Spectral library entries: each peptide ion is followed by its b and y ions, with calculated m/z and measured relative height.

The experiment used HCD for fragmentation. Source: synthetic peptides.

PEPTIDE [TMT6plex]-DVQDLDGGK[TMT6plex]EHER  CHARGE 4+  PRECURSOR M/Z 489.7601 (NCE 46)
Mz 345.197 Int 100.0 = b1
Mz 687.351 Int 63.0 = b4
Mz 444.266 Int 62.0 = b2
Mz 521.286 Int 45.0 = y7++
Mz 175.119 Int 35.0 = y1
Mz 572.324 Int 26.0 = b3
Mz 578.799 Int 21.0 = y8++
Mz 441.220 Int 17.0 = y3
Mz 304.162 Int 8.0 = y2
Mz 347.859 Int 3.0 = y7+++
Mz 492.775 Int 3.0 = y6++
Mz 635.341 Int 3.0 = y9++
Mz 464.264 Int 2.0 = y5++

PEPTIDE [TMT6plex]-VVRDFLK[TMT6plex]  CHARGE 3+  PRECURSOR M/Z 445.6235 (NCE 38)
Mz 376.276 Int 100.0 = y1
Mz 350.221 Int 54.0 = b4++
Mz 489.360 Int 37.0 = y2
Mz 329.239 Int 27.0 = b1
Mz 428.307 Int 22.0 = b2
Mz 636.428 Int 21.0 = y3
Mz 292.708 Int 16.0 = b3++
Mz 503.816 Int 13.0 = y6++
Mz 751.455 Int 11.0 = y4
Mz 423.755 Int 7.0 = b5++
Mz 480.297 Int 7.0 = b6++
Mz 454.282 Int 3.0 = y5++
Mz 699.435 Int 3.0 = b4
Mz 245.184 Int 2.0 = y2++
Mz 846.503 Int 1.0 = b5
Mz 959.588 Int 1.0 = b6

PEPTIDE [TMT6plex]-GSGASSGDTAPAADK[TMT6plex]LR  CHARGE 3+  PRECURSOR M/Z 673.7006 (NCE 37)
Mz 500.311 Int 100.0 = y7++
Mz 848.395 Int 93.0 = b8
Mz 586.353 Int 92.0 = y9++
Mz 999.615 Int 77.0 = y7
Mz 323.234 Int 74.0 = y3++
Mz 502.282 Int 33.0 = b4
Mz 175.119 Int 32.0 = y1
Mz 589.314 Int 32.0 = b5
Mz 1020.480 Int 27.0 = b10
Mz 949.442 Int 23.0 = b9
Mz 535.830 Int 22.0 = y8++
Mz 645.461 Int 19.0 = y3
Mz 676.346 Int 18.0 = b6
Mz 922.991 Int 18.0 = b16++
Mz 733.368 Int 14.0 = b7
Mz 866.955 Int 12.0 = y16++
Mz 902.562 Int 11.0 = y6
Mz 431.245 Int 10.0 = b3
Mz 1070.652 Int 10.0 = y8
Mz 1374.633 Int 10.0 = b14
Mz 287.192 Int 9.0 = b1
Mz 831.525 Int 9.0 = y5
Mz 374.224 Int 8.0 = b2
Mz 866.449 Int 8.0 = b15++
Mz 759.410 Int 7.0 = y13++
Mz 823.439 Int 7.0 = y15++
Mz 1171.700 Int 7.0 = y9
Mz 380.748 Int 6.0 = y4++
Mz 715.894 Int 6.0 = y12++
Mz 760.488 Int 6.0 = y4
Mz 288.203 Int 5.0 = y2
Mz 672.378 Int 5.0 = y11++
Mz 643.867 Int 4.0 = y10++
Mz 1343.748 Int 4.0 = y11
Mz 416.266 Int 3.0 = y5++
Mz 1430.780 Int 3.0 = y12
Mz 1517.812 Int 3.0 = y13
Mz 794.928 Int 2.0 = y14++
Mz 1188.569 Int 2.0 = b12
Mz 1286.727 Int 2.0 = y10
Mz 451.785 Int 1.0 = y6++
Mz 1259.607 Int 1.0 = b13

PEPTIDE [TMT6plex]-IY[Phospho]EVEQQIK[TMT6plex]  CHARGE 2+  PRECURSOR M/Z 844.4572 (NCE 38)
Mz 376.276 Int 100.0 = y1
Mz 343.254 Int 50.0 = b1
Mz 489.360 Int 32.0 = y2
Mz 715.327 Int 27.0 = b3
Mz 814.395 Int 19.0 = b4
Mz 943.438 Int 19.0 = b5
Mz 617.418 Int 17.0 = y3
Mz 745.477 Int 17.0 = y4
Mz 874.520 Int 14.0 = y5
Mz 1199.555 Int 14.0 = b7
Mz 586.284 Int 13.0 = b2
Mz 1071.496 Int 13.0 = b6
Mz 973.588 Int 8.0 = y6
Mz 1312.639 Int 7.0 = b8
Mz 1345.660 Int 7.0 = y8
Mz 1102.631 Int 5.0 = y7